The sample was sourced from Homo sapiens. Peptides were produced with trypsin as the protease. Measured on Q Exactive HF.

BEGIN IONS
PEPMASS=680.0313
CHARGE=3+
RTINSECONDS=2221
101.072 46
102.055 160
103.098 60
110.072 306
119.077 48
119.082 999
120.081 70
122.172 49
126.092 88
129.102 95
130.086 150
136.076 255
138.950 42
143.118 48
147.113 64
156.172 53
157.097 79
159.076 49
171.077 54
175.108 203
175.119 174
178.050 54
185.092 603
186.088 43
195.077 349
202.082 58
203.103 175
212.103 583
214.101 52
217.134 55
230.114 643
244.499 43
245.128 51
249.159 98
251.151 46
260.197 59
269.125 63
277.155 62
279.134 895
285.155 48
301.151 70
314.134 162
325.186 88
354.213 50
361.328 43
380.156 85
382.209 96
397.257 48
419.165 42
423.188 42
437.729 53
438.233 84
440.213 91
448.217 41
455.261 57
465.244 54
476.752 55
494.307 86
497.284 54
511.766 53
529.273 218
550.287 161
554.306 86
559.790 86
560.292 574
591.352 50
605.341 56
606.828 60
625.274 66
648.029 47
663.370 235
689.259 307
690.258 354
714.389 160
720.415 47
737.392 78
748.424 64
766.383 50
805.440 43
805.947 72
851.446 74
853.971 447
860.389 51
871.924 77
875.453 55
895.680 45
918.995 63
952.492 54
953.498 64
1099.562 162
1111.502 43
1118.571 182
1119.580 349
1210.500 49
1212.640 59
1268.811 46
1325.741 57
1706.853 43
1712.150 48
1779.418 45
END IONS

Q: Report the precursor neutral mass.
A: That works out to 2037.072 Da: (m/z − 1.00728) × 3.

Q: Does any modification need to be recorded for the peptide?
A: None.

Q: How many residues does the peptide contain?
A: 18 amino acid residues.

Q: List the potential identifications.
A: TTEPNGLILFTHGKPQER
Certainty: 0.99
Not ruled out: nothing close

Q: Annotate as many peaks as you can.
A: 175.119 [y1] | 529.273 [y4] | 714.389 [y6] | 851.446 [y7] | 952.492 [y8] | 476.752 [y8++] | 1099.562 [y9] | 550.287 [y9++] | 1212.640 [y10] | 606.828 [y10++] | 1325.741 [y11] | 663.370 [y11++] | 748.424 [y13++] | 805.440 [y14++] | 853.971 [y15++] | 203.103 [b2] | 185.092 [b2-H2O] | 314.134 [b3-H2O] | 175.108 [a2] | 269.125 [int PNG] | 285.155 [int NGL] | 354.213 [int KPQ] | 382.209 [int PNGL] | 101.072 [immonium Q] | 102.055 [immonium E] | 110.072 [immonium H] | 120.081 [immonium F] | 805.947 [y14++ 13C] | 953.498 [y8 13C]